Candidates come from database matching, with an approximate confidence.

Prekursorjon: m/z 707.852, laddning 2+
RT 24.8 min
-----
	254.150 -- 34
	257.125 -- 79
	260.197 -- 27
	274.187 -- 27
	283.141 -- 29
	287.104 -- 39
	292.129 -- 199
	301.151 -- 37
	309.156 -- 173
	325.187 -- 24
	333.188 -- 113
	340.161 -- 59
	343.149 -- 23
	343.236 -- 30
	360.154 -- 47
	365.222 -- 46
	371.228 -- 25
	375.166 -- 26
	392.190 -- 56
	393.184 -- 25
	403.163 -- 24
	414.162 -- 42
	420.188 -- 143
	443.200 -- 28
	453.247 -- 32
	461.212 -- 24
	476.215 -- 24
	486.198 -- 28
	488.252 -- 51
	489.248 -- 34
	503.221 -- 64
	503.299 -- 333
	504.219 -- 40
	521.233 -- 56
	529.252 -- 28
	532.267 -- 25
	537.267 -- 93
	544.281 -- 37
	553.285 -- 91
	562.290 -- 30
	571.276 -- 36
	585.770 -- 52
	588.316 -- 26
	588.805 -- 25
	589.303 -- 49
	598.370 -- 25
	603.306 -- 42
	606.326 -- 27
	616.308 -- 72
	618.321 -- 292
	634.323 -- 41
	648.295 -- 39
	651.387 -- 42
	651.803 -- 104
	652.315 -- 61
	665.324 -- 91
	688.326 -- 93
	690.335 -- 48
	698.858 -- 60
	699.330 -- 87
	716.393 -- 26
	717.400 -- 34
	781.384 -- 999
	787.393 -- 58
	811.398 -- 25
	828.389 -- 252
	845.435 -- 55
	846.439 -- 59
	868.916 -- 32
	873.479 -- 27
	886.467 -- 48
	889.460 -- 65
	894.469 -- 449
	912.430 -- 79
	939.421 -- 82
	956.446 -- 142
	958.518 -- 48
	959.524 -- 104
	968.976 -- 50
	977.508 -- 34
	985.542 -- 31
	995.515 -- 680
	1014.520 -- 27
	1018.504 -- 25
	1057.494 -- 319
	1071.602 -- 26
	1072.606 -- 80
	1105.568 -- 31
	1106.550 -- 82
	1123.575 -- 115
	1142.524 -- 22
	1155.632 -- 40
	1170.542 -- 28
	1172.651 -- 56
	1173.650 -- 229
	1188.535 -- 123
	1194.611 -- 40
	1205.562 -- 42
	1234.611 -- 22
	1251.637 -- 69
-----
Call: YGAQTIYDGLTGR
Confidence: very strong
Monoisotopic mass: 1413.6888 Da | Intensity explained: 50% | Protein's organism: Myxococcus xanthus | Observed mass: 1413.689 Da
What each peak is: 333.188 = y3; 503.299 = y5; 618.321 = y6; 781.384 = y7; 894.469 = y8; 995.515 = y9; 1123.575 = y10; 562.290 = y10++; 1194.611 = y11; 1251.637 = y12; 292.129 = b3; 420.188 = b4; 521.233 = b5; 634.323 = b6; 301.151 = y6-NH3++; 977.508 = y9-H2O; 1105.568 = y10-H2O; 1106.550 = y10-NH3; 553.285 = y10-H2O++; 588.805 = y11-H2O++; 1234.611 = y12-NH3; 403.163 = b4-NH3; 503.221 = b5-H2O; 616.308 = b6-H2O; 392.190 = a4; 606.326 = a6; 257.125 = int(GAQ)
Apparently also in the isolation window: DLMTQYQGDFAK [z=2] - 537.267 = y5; 665.324 = y6; 828.389 = y7; 956.446 = y8; 1057.494 = y9; 1188.535 = y10

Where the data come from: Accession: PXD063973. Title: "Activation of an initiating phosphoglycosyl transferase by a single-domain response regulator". Taxonomy: Myxococcus xanthus DK 1622. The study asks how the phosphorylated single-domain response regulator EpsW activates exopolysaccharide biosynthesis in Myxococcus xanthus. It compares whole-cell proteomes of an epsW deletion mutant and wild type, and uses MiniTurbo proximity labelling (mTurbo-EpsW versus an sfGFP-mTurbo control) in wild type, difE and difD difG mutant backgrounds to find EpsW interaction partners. Recorded for this sample: strain: DK1622 background; material: cells. Digestion: trypsin. Recorded with HCD fragmentation (instrument: Orbitrap Exploris 480).